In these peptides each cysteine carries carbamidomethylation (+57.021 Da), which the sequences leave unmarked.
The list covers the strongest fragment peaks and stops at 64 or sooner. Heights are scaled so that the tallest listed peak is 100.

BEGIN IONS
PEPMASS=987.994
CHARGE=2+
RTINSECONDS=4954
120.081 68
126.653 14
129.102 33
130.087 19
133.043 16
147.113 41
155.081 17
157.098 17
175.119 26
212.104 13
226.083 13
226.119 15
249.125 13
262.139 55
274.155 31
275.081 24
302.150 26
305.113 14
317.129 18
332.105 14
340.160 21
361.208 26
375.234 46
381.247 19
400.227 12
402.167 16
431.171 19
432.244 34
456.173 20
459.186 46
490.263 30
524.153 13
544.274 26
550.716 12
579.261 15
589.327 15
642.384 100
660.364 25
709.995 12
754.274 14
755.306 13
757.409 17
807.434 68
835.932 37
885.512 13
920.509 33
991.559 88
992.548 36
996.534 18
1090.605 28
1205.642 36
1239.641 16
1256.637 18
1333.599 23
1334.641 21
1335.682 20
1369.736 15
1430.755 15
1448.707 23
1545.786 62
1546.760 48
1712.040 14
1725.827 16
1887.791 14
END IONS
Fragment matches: 642.38 (y6); 120.08 (Imm-F); 262.14 (y2); 459.19 (b4); 147.11 (y1); 835.93 (y15²⁺); 432.24 (y4); 129.10 (y1-H2O); 302.15 (internal FPG); 361.21 (y3); 544.27 (internal PGFLE); 1333.60 (b11); 130.09 (y1-NH3); 381.25 (internal PLAV); 1256.64 (y11); 996.53 (y9-NH3); 757.41 (y7); 402.17 (b3); 1239.64 (y11-NH3); 1369.74 (y12); 305.11 (b2); 885.51 (y8)
Candidate: (fo)-EFPGFLENQKDPLAVDK
Estimated confidence: 0.90
PTMs: formylation on the N-terminus
Calculated monoisotopic mass: 1973.9735 Da
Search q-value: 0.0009
Observed mass: 1973.973 Da
Stretches of unproven order: E1-F2, E7-Q9, P12-L13

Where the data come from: The analysed material came from Homo sapiens. The sample: strain: VCaP; material: prostate cancer cell line. Digestion of the proteins employed trypsin. The fragmentation method was HCD, and the measurements were made on Q Exactive Plus.